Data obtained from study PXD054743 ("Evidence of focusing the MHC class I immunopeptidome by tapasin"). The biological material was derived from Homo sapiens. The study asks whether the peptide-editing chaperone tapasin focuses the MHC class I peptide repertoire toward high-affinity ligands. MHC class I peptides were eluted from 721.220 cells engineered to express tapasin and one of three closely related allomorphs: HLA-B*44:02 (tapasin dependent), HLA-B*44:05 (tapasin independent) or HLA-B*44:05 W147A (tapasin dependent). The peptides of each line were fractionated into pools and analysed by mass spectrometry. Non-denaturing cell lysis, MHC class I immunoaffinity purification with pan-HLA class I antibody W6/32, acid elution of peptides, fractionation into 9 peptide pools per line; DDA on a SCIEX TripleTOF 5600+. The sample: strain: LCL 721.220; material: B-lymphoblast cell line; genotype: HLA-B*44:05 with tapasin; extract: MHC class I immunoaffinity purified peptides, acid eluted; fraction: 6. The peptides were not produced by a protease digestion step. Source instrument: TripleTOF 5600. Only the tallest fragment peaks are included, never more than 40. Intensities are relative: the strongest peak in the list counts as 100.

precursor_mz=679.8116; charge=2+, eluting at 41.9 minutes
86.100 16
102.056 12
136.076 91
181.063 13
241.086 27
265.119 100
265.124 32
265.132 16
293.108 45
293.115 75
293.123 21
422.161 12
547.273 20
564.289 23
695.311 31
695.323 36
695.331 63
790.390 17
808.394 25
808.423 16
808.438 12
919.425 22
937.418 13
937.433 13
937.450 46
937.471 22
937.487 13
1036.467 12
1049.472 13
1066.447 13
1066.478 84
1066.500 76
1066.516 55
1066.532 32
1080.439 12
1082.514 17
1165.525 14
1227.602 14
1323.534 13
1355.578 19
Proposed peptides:
  YEEEIMRNQF, firm, 99%
Chemical formula: C59H87N15O20S
Bonds covered: 5 of 9
Taxon: Homo sapiens
Residues the ladder does not order: Y1-E2, R7-F10
Peak labels: 102.056: immonium E; 136.076: immonium Y; 265.119: a2; 293.115: b2; 422.161: b3; 547.273: y4-NH3; 564.289: y4; 695.331: y5; 808.423: y6; 937.450: y7; 1049.472: y8-NH3; 1066.500: y8